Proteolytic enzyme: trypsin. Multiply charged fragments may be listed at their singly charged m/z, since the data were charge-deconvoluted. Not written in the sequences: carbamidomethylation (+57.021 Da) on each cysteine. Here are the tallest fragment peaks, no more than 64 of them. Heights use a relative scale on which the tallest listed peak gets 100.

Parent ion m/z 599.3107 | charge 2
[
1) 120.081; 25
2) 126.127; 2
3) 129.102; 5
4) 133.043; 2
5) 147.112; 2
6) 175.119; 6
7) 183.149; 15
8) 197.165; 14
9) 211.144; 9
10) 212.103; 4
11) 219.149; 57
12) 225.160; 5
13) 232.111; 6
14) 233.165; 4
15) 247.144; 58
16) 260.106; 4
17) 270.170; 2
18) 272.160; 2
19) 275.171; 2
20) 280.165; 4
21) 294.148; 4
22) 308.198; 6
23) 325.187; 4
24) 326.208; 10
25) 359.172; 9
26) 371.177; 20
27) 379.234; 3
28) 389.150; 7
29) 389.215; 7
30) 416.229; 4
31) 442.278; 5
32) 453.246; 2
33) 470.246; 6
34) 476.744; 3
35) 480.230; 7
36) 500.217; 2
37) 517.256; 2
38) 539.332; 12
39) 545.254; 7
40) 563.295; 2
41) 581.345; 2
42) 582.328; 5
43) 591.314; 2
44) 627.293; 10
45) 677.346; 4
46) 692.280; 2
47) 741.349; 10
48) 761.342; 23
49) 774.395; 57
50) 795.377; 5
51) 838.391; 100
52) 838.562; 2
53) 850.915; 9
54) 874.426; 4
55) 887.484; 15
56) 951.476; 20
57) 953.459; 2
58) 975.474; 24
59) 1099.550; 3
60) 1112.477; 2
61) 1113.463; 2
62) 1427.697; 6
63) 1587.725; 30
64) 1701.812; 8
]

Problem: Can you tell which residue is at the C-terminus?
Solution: K, lysine.

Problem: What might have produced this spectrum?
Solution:
1) VFLPNFWM[Oxidation]K (99%)

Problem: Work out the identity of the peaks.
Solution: 838.391: y6, 247.144: b2, 774.395: y6-CH4SO, 219.149: a2, 120.081: Imm-F, 951.476: y7, 371.177: y5²⁺, 183.149: internal LP-CO, 627.293: y4, 741.349: y5, 359.172: internal PNF, 211.144: internal LP, 545.254: internal PNFW, 480.230: y3, 129.102: y1-H2O, 325.187: internal LPN, 294.148: y2, 212.103: internal PN, 416.229: y3-CH4SO, 147.112: y1, 563.295: y4-CH4SO

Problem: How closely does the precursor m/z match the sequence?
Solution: Referenced to the computed m/z of 599.3099, the error is +1.3 ppm.